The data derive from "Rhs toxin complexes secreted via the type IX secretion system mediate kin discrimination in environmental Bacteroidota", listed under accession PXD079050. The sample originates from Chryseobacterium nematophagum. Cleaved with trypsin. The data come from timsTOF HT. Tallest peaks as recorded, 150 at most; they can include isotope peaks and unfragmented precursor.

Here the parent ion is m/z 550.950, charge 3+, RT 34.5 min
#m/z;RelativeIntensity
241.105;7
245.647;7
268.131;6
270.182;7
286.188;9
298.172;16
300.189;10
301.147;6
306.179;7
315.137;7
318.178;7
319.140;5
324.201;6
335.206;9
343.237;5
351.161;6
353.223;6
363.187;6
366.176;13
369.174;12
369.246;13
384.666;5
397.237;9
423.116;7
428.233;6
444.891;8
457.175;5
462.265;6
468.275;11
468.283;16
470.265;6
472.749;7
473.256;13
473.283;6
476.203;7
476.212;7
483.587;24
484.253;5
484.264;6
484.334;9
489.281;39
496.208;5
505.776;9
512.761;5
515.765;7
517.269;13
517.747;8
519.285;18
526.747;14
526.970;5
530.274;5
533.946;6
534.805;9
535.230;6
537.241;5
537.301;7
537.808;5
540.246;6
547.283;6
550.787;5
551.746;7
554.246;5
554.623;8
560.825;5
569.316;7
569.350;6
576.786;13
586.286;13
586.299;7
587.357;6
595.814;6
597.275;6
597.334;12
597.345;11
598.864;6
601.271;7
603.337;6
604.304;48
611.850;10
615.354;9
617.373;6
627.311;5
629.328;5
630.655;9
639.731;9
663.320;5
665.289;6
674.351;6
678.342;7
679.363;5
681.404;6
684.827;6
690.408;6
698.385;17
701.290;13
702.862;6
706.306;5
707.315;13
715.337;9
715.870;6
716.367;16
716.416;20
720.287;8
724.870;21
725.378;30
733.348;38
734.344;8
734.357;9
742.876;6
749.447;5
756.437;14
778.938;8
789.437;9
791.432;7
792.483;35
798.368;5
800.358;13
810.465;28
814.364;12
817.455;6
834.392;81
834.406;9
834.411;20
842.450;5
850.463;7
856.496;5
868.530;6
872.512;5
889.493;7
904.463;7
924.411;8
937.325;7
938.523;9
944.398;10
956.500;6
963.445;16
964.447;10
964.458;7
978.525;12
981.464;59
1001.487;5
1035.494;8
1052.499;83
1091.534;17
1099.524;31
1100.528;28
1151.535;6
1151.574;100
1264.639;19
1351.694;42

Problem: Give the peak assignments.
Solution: y(4) = 489.281; y(5) = 604.304; y(6) = 733.348; y(7) = 834.392; y(8) = 981.464; y(9) = 1052.499; y(9)^2 = 526.747; y(10) = 1151.574; y(11) = 1264.639; y(12) = 1351.694; y(13)^2 = 724.870; y(13)^3 = 483.587; y(14)^3 = 517.269; b(8) = 817.455; y(2)-NH3 = 286.188; y(5)-H2O = 586.299; y(6)-H2O = 715.337; y(8)-H2O = 963.445; y(9)-NH3 = 1035.494; y(9)-H2O^2 = 517.747; y(13)-H2O^2 = 715.870; y(13)-NH3^2 = 716.367; b(4)-H2O = 369.174; int(SIV) = 300.189; int(VAF) = 318.178; int(PSIVA) = 468.283; int(PSIVAF) = 615.354; y(13)^2+i = 725.378; y(6)+i = 734.357; y(8)-H2O+i = 964.447

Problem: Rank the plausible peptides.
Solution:
  TTPSIVAFTEDGERK (0.99)